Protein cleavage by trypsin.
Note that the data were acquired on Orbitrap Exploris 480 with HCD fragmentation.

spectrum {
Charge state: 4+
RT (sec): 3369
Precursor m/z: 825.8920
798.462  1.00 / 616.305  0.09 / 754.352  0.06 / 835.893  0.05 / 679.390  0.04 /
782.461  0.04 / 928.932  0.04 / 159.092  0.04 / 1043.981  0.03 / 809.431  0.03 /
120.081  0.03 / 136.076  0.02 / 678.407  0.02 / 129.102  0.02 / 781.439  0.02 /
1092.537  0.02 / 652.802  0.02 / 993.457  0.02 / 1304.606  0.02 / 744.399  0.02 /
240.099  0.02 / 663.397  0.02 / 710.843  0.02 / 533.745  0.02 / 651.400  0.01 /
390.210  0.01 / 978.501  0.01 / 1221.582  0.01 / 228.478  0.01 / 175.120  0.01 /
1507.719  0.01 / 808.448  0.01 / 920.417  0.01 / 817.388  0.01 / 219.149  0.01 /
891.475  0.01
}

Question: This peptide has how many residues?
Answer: Residues: 27.

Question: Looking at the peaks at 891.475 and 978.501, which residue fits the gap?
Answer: The gap is 87.026, which matches serine (S), residue mass 87.032.

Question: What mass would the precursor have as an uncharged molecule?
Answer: Mass (neutral) 3299.539 Da, computed as (m/z − 1.00728) × 4.

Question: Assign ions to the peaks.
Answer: 175.120: y1 +R | 390.210: y3 +SQ | 616.305: y5 +PE | 744.399: y6 +K | 891.475: y7 +F | 978.501: y8 +S | 1092.537: y9 +N | 1221.582: y10 +E | 710.843: y12++ +AQ | 1507.719: y13 +S | 754.352: y13++ | 835.893: y14++ +Y | 928.932: y15++ +W | 993.457: y16++ +E | 1043.981: y17++ +T | 920.417: y15-NH3++ | 240.099: b2-NH3 | 120.081: Imm-F | 136.076: Imm-Y | 159.092: Imm-W

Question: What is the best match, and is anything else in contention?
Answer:
1. QQEEKQQTTLTEWYSAQENSFKPESQR (confident, 99%)

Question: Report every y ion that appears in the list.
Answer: y1, y3, y5, y6, y7, y8, y9, y10, y12, y13, y14, y15, y16 and y17.

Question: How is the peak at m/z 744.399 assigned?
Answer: The signal at m/z 744.399 corresponds to y6, namely the last 6 residues (KPESQR), charge 1+.